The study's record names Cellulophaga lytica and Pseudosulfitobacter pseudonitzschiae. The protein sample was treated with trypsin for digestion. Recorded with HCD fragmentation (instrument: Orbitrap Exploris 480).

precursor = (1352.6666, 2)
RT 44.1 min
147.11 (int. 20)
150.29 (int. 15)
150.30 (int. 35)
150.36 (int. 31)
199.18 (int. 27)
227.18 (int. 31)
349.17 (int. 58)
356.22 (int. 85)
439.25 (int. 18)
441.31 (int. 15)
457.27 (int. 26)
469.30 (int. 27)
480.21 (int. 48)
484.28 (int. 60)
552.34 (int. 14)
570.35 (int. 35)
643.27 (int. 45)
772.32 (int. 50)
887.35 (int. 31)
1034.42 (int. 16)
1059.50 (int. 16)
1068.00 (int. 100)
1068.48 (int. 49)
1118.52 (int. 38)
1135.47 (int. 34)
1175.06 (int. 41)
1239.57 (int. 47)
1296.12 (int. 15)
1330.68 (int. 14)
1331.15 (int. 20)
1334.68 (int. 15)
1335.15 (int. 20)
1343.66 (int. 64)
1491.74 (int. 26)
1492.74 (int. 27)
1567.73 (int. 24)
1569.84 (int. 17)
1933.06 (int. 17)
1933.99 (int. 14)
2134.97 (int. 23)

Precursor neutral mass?
That works out to 2703.319 Da: (m/z − 1.00728) × 2.

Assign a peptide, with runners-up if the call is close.
IIELTPNGAIDRYLTFDEYMSDK
Match confidence: 99%

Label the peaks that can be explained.
147.11: y1, 199.18: a2, 227.18: b2, 349.17: y3, 356.22: b3, 441.31: a4, 457.27: internal-IELT, 469.30: b4, 480.21: y4, 552.34: b5-H2O, 570.35: b5, 643.27: y5, 772.32: y6, 887.35: y7, 1034.42: y8, 1059.50: y18-NH3++, 1068.00: y18++, 1118.52: y19++, 1135.47: y9, 1175.06: y20++, 1239.57: y21++, 1296.12: y22++, 1343.66: prec-H2O++, 1567.73: y12, 1569.84: b14, 2134.97: y18

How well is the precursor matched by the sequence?
+3.1 ppm, based on a calculated m/z of 1352.6624.

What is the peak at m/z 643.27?
Assignment for m/z 643.27: y5, i.e. the last 5 residues (YMSDK), charge 1+.

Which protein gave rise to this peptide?
Probable ATP-binding protein YbiT (Celly_2667, F0R9Y9, Cellulophaga lytica), residues 506 to 528.

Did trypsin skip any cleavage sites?
Cleavage was missed after R12, for a total of 1.